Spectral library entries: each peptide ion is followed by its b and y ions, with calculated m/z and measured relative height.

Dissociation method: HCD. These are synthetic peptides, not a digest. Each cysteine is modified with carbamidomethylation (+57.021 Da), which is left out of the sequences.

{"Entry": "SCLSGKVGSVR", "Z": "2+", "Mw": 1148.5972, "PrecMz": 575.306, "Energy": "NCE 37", "ions": {"175.119": [150, "y1+"], "248.070": [729, "b2+"], "274.187": [30, "y2+"], "323.206": [20, "y6++"], "351.716": [30, "y7++"], "361.154": [110, "b3+"], "361.219": [30, "y3+"], "395.233": [120, "y8++"], "418.241": [270, "y4+"], "448.186": [30, "b4+"], "451.775": [100, "y9++"], "517.309": [320, "y5+"], "531.790": [80, "y10++"], "702.426": [440, "y7+"], "732.371": [30, "b7+"], "789.458": [999, "y8+"], "902.542": [490, "y9+"]}}

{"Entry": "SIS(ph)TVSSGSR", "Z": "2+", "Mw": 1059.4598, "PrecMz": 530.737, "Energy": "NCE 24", "ions": {"175.119": [30, "y1+"], "201.123": [400, "b2+"], "262.151": [20, "y2+"], "296.656": [10, "y6++"], "319.172": [80, "y3+"], "368.122": [120, "b3+"], "406.204": [170, "y4+"], "487.221": [50, "y9++"], "493.237": [979, "y5+"], "568.238": [30, "b5+"], "592.305": [400, "y6+"], "655.270": [10, "b6+"], "693.353": [250, "y7+"], "860.351": [999, "y8+"]}}

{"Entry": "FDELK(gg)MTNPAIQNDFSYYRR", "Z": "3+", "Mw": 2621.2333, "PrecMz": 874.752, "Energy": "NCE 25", "ions": {"175.119": [40, "y1+"], "263.103": [110, "b2+"], "392.145": [260, "b3+"], "446.227": [60, "y6++"], "505.229": [110, "b4+"], "624.791": [60, "y9++"], "744.379": [100, "y5+"], "747.367": [190, "b5+"], "765.378": [200, "y12++"], "822.400": [180, "y13++"], "866.404": [70, "b14++"], "872.924": [480, "y14++"], "878.408": [110, "b6+"], "938.444": [999, "y15++"], "939.938": [40, "b15++"], "1059.513": [589, "y16++"], "1116.055": [120, "y17++"], "1180.576": [40, "y18++"]}}

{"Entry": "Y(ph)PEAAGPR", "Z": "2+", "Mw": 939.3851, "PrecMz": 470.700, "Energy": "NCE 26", "ions": {"175.119": [20, "y1+"], "200.619": [20, "y4++"], "272.172": [50, "y2+"], "329.193": [270, "y3+"], "341.090": [470, "b2+"], "349.185": [999, "y7++"], "400.230": [360, "y4+"], "470.132": [80, "b3+"], "471.267": [460, "y5+"], "541.169": [120, "b4+"], "600.310": [400, "y6+"], "612.207": [80, "b5+"], "669.228": [10, "b6+"], "697.363": [90, "y7+"]}}

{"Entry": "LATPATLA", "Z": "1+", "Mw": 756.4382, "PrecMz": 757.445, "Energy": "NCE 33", "ions": {"185.128": [130, "b2+"], "203.139": [50, "y2+"], "286.176": [240, "b3+"], "304.187": [170, "y3+"], "383.229": [440, "b4+"], "454.266": [549, "b5+"], "472.277": [999, "y5+"], "555.314": [210, "b6+"], "573.324": [130, "y6+"]}}

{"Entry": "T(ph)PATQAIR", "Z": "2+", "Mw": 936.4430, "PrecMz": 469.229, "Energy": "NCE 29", "ions": {"175.119": [140, "y1+"], "279.074": [20, "b2+"], "288.203": [20, "y2+"], "294.677": [20, "y5++"], "359.240": [80, "y3+"], "378.722": [350, "y7++"], "487.299": [120, "y4+"], "588.346": [999, "y5+"], "659.383": [440, "y6+"], "756.436": [470, "y7+"]}}

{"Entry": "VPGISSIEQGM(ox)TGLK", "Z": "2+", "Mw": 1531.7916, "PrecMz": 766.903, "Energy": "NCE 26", "ions": {"147.113": [50, "y1+"], "197.128": [70, "b2+"], "254.150": [120, "b3+"], "260.197": [20, "y2+"], "317.218": [30, "y3+"], "367.234": [180, "b4+"], "418.266": [40, "y4+"], "454.266": [60, "b5+"], "541.298": [20, "b6+"], "565.301": [20, "y5+"], "583.790": [20, "y11++"], "622.323": [90, "y6+"], "654.382": [50, "b7+"], "668.842": [20, "y13++"], "717.369": [999, "y14++"], "750.381": [100, "y7+"], "783.425": [50, "b8+"], "879.424": [190, "y8+"], "911.483": [30, "b9+"], "968.505": [10, "b10+"], "992.508": [70, "y9+"], "1079.540": [120, "y10+"], "1115.540": [10, "b11+"], "1166.572": [370, "y11+"], "1279.656": [30, "y12+"], "1336.678": [120, "y13+"], "1386.693": [30, "b14+"], "1433.730": [20, "y14+"]}}

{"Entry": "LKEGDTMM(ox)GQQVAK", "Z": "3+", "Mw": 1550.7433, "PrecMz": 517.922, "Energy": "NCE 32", "ions": {"147.113": [300, "y1+"], "218.150": [320, "y2+"], "242.186": [160, "b2+"], "317.218": [160, "y3+"], "322.666": [20, "b6++"], "371.229": [70, "b3+"], "388.186": [40, "b7++"], "389.200": [110, "y7++"], "428.250": [90, "b4+"], "445.277": [170, "y4+"], "454.720": [40, "y8++"], "461.704": [30, "b8++"], "543.277": [90, "b5+"], "554.244": [30, "b10++"], "573.336": [80, "y5+"], "618.273": [30, "b11++"], "630.357": [999, "y6+"], "644.325": [290, "b6+"], "719.837": [90, "y13++"], "775.365": [310, "b7+"], "777.392": [729, "y7+"], "908.433": [60, "y8+"], "922.401": [30, "b8+"]}}